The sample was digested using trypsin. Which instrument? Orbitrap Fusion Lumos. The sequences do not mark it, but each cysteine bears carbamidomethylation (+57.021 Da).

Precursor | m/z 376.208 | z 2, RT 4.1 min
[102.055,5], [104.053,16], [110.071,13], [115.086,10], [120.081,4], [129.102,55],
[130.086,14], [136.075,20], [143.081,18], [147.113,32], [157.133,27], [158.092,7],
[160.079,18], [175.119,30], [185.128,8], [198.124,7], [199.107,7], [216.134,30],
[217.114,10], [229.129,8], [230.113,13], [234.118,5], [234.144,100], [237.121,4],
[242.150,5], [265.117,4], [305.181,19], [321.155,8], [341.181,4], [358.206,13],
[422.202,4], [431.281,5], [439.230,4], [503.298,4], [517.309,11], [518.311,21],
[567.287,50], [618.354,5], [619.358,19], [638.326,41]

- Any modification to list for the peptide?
  None to report.

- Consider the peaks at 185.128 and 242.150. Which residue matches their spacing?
  That is a gap of 57.022, so it matches glycine (G) (residue mass 57.021).

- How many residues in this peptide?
  A total of 7 residues.

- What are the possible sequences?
  LAGATYR [high]

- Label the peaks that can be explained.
  imm. Y 136.08, a2 157.13, y1-NH3 158.09, y1 175.12, b2 185.13, GAT internal 230.11, b3 242.15, y2-NH3 321.16, y3-NH3 422.20, y3 439.23, y5 567.29, y6 638.33